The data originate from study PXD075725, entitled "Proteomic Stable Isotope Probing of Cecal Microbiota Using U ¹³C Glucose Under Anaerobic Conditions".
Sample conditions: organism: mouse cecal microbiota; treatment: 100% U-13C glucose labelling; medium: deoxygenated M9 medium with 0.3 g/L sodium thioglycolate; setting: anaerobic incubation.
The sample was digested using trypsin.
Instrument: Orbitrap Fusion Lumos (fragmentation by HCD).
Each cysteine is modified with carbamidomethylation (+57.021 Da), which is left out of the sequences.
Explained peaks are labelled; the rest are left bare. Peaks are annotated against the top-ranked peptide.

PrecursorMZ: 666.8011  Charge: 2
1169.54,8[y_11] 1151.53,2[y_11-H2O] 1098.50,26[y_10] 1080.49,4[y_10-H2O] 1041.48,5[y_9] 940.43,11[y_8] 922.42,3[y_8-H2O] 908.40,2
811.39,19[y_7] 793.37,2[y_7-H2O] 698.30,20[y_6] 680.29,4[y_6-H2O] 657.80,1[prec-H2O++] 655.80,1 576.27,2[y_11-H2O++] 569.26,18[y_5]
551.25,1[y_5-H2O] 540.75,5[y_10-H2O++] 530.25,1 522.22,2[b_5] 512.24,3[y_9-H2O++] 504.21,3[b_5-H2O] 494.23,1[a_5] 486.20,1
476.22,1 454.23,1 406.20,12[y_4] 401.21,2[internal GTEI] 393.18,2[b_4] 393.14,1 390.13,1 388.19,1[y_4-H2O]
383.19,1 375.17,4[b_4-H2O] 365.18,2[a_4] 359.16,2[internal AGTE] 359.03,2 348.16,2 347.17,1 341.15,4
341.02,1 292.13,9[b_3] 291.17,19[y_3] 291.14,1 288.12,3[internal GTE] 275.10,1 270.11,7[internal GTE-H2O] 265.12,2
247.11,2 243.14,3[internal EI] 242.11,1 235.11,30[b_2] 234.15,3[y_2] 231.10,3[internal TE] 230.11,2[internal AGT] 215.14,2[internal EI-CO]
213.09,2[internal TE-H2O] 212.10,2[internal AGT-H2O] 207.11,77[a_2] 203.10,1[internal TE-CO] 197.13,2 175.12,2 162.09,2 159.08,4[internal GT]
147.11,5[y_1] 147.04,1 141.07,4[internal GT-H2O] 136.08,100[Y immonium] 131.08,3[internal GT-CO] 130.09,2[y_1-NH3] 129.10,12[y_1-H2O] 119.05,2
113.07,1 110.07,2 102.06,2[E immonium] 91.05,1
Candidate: YAGTEIEYDGSK (0.99)
Modifications: none | Calculated monoisotopic mass: 1331.5881 Da | Intensity explained: 92% | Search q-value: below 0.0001 | Observed mass: 1331.588 Da